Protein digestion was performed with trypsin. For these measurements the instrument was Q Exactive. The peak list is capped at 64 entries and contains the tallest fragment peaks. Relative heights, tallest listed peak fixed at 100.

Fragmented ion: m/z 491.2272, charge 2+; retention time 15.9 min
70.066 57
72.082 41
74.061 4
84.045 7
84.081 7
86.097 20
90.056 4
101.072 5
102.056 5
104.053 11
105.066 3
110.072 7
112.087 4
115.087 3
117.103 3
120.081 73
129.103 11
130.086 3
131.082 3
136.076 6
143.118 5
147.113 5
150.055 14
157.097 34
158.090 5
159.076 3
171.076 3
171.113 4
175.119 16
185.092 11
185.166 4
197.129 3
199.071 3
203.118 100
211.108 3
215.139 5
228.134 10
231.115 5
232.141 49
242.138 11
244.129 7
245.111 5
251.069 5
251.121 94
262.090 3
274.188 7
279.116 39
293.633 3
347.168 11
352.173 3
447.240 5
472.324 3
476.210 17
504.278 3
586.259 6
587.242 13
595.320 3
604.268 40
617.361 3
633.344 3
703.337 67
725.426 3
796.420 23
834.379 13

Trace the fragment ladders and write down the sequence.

Taking the precursor at m/z 491.2272 with its charge of 2+, we get a neutral mass of 980.440 Da.

y series, C-terminal end first, starting from the mass of water plus a proton (19.018):
y1 175.119: +156.101 = R
y2 232.141: +57.022 = G
y3 347.168: +115.027 = D
y4 476.210: +129.042 = E
y5 604.268: +128.058 = Q
y6 703.337: +99.069 = V
y7 834.379: +131.042 = M
Difference between MH+ and the last y ion: 147.07 = F

Answer: the peptide is FMVQEDGR, with calculated mass 980.439 Da.

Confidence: very high
Annotation: V immonium = 72.08 | E-H2O immonium = 84.05 | Q immonium = 101.07 | E immonium = 102.06 | M immonium = 104.05 | R-NH3 immonium = 112.09 | F immonium = 120.08 | y1-NH3 = 158.09 | y1 = 175.12 | internal-VQ = 228.13 | internal-MV = 231.12 | y2 = 232.14 | a2 = 251.12 | b2 = 279.12 | y5-H2O++ = 293.63 | y3 = 347.17 | y6++ = 352.17 | y4 = 476.21 | y5-H2O = 586.26 | y5-NH3 = 587.24 | y5 = 604.27 | y6 = 703.34 | y7 = 834.38